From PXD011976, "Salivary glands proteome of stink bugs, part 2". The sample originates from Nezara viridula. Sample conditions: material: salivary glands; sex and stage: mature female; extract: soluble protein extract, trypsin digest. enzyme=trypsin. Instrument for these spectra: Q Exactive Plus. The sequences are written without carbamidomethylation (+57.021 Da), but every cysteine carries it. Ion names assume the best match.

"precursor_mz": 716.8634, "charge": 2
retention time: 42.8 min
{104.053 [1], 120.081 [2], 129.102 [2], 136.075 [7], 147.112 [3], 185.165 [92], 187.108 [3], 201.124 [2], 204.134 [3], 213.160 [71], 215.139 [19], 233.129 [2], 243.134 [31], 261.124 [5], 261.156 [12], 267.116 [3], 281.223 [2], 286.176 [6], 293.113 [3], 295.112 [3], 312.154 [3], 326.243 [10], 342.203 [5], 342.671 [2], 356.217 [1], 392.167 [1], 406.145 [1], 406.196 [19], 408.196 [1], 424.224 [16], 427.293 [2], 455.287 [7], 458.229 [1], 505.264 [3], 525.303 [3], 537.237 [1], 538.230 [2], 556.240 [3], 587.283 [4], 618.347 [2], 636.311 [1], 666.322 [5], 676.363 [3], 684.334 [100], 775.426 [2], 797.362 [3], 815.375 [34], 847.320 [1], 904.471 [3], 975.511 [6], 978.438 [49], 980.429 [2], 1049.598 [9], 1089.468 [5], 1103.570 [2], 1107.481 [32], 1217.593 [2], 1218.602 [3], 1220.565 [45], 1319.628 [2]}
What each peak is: 104.05 is immonium M; 129.10 is y1-H2O; 136.08 is immonium Y; 147.11 is y1; 185.17 is a2; 187.11 is y2-NH3; 204.13 is y2; 213.16 is b2; 215.14 is internal-LE-CO; 233.13 is internal-PY-CO; 243.13 is internal-LE; 261.12 is internal-PY; 261.16 is y3; 267.12 is internal-YM-CO; 293.11 is internal-EY; 295.11 is internal-YM; 326.24 is b3; 342.20 is internal-VLE; 342.67 is y6++; 392.17 is internal-YMP; 406.20 is internal-LEY; 427.29 is a4; 455.29 is b4; 505.26 is internal-VLEY; 537.24 is internal-LEYM; 538.23 is internal-PYYGG; 587.28 is y5; 618.35 is b5; 684.33 is y6; 815.38 is y7; 978.44 is y8; 1089.47 is y9-H2O; 1107.48 is y9; 1220.57 is y10; 1319.63 is y11
Ranking:
1. LVLEYMPYYGGK - confident, 99%
Chemical formula: C69H101N13O18S
Monoisotopic mass: 1431.7108 Da
Intensity explained: 87%
Bond coverage: 10 of 11
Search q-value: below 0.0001
Protein match: Cytochrome b-c1 complex subunit 10 (NEZAVI_LOCUS4183, A0A9P0EEM3)
Protein's organism: Nezara viridula
Stretches of unproven order: none